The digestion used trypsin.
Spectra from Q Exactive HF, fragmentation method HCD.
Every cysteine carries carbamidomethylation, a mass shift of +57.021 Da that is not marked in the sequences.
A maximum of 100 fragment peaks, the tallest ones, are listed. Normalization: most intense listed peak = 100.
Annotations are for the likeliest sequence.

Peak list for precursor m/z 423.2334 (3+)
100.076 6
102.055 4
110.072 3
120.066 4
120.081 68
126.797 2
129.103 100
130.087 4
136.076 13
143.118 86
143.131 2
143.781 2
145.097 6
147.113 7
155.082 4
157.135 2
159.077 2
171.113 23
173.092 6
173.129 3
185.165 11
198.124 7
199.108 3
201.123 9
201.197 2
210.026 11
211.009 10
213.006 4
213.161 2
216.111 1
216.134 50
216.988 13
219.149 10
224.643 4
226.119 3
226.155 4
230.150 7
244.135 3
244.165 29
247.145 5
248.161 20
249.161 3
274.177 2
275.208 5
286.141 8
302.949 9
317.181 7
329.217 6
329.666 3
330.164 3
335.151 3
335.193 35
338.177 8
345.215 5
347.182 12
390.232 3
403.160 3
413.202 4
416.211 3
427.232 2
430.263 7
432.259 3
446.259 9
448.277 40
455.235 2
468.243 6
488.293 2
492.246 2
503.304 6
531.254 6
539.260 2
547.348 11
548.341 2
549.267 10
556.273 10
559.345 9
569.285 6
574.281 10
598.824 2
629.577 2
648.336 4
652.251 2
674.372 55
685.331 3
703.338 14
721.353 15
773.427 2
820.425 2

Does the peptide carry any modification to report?
No, none to report.

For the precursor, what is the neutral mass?
1266.678 Da; that is (m/z − 1.00728) times 3.

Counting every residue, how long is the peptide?
A total of 12 residues.

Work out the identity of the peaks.
| m/z | ion |
|---|---|
| 120.066 | y1 +T |
| 248.161 | y2 +K |
| 335.193 | y3 +S |
| 448.277 | y4 +I |
| 224.643 | y4²⁺ |
| 547.348 | y5 +V |
| 274.177 | y5²⁺ |
| 598.824 | y11²⁺ |
| 173.092 | b2 +AT |
| 416.211 | b4 +KD |
| 574.281 | b6 +GT |
| 721.353 | b7 +F |
| 820.425 | b8 +V |
| 102.055 | y1-H2O |
| 230.150 | y2-H2O |
| 317.181 | y3-H2O |
| 430.263 | y4-H2O |
| 155.082 | b2-H2O |
| 556.273 | b6-H2O |
| 703.338 | b7-H2O |
| 145.097 | a2 |
| 329.217 | ISK internal |
| 120.081 | imm(F) |

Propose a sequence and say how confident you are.
ATKDGTFVISKT
Certainty: 99%
Other candidates: nothing close
Likely co-fragmented peptide: AVDITTPK, charge 2, m/z 422.74; its peaks: y1 147.113, b2 171.113, y2 244.165, b3 286.141, y3 345.215, y4 446.259, y5 559.345, y6 674.372